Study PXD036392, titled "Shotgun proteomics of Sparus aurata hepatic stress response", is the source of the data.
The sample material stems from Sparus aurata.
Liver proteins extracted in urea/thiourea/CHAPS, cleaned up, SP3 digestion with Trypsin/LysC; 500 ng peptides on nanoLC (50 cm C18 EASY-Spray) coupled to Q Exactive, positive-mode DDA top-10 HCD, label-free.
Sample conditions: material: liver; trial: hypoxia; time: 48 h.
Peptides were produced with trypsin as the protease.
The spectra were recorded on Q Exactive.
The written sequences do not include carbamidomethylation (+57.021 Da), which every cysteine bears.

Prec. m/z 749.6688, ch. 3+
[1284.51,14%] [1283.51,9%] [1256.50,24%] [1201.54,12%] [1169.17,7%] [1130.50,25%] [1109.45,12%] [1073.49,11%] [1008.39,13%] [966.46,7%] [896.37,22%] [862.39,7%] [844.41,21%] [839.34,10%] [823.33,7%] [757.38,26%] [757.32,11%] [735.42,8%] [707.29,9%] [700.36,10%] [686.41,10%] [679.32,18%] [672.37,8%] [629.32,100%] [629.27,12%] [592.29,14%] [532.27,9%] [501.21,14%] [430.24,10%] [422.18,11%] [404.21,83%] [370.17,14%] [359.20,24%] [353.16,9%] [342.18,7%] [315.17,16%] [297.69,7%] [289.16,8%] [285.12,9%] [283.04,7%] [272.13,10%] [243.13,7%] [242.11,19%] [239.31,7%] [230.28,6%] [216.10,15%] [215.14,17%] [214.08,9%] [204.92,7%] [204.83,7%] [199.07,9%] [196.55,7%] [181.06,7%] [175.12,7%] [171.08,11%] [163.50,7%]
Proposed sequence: GAP(+15.99)GAMGAQGATGESGSSGAPGAP(+15.99)GSK
Certainty: long shot
Identified fragments: 404.21 -> y4; 532.27 -> y6 +GA; 629.32 -> y7 +P; 315.17 -> y7 2+; 700.36 -> y8 +A; 757.38 -> y9 +G; 844.41 -> y10 +S; 242.11 -> b3 +GAP(+15.99); 370.17 -> b5 +GA; 501.21 -> b6 +M; 629.27 -> b8 +GA; 757.32 -> b9 +Q; 342.18 -> a5; 171.08 -> int(P(+15.99)G); 216.10 -> int(SGA)